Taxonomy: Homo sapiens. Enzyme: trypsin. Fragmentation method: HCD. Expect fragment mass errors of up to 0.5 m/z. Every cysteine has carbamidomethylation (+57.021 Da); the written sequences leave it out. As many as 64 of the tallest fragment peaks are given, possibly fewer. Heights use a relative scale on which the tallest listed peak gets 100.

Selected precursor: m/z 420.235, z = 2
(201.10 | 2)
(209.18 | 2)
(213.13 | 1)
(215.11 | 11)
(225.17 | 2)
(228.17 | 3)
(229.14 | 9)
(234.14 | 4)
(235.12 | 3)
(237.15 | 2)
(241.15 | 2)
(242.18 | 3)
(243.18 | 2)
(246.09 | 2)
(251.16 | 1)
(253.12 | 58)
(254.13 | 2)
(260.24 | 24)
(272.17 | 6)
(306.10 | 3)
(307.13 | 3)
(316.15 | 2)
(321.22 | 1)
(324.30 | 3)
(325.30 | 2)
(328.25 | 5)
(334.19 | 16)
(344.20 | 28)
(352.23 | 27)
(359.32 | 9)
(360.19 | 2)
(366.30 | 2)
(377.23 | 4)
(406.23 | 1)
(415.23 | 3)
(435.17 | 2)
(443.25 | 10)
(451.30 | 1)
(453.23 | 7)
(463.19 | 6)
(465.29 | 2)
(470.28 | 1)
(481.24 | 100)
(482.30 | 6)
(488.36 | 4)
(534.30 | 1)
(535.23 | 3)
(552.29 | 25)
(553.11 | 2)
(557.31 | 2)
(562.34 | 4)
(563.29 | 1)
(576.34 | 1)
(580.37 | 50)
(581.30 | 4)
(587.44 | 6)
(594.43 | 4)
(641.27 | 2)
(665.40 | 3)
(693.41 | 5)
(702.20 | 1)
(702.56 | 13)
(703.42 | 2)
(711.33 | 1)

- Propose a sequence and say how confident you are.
    HDLDLVK: very strong

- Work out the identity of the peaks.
  - 225.17: a2
- 253.12: b2
- 359.32: y3
- 360.19: y3+i
- 366.30: b3
- 453.23: a4
- 463.19: b4-H2O
- 481.24: b4
- 482.30: b4+i
- 587.44: y5
- 594.43: b5
- 665.40: a6
- 693.41: b6
- 702.56: y6
- 703.42: y6+i

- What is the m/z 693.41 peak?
  m/z 693.41, ion b6, the first 6 residues (HDLDLV), charge 1+.

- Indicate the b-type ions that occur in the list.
  b2, b3, b4, b5 and b6.

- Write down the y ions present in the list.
  y3, y5 and y6.